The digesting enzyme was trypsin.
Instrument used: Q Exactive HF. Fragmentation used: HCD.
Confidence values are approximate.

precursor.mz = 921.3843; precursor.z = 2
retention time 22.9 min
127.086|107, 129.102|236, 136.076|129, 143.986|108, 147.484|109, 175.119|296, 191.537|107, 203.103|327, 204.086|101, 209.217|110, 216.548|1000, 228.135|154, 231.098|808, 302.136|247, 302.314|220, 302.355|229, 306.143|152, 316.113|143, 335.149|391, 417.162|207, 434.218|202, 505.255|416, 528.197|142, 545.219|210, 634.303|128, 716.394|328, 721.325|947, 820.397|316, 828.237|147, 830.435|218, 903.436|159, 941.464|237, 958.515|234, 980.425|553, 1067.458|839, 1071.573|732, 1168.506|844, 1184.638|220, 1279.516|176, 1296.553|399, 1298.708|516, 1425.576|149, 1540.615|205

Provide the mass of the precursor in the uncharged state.
M = (m/z − 1.00728) × 2 = 1840.754 Da.

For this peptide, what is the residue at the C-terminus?
R, that is, arginine.

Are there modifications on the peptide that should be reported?
Modified: yes (carbamidomethylation on C9 and carbamidomethylation on C15).

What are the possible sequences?
1. TEADEQTSC[+57.0215]VSEAVC[+57.0215]R (near certain, 99%)

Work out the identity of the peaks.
{"721.325": "y6", "1168.506": "y10", "1067.458": "y9", "231.098": "b2", "980.425": "y8", "505.255": "y4", "1296.553": "y11", "335.149": "y2", "203.103": "a2", "820.397": "y7", "175.119": "y1", "302.136": "b3", "417.162": "b4", "1540.615": "y13", "434.218": "y3", "316.113": "internal EAD", "528.197": "b5-H2O", "634.303": "y5"}
Probable second peptide in the scan: AGDSDVNIIQNPNETKK, charge 2, m/z 921.96; its peaks: b6 545.219, y6 716.394, y7 830.435, y9 1071.573, y11 1298.708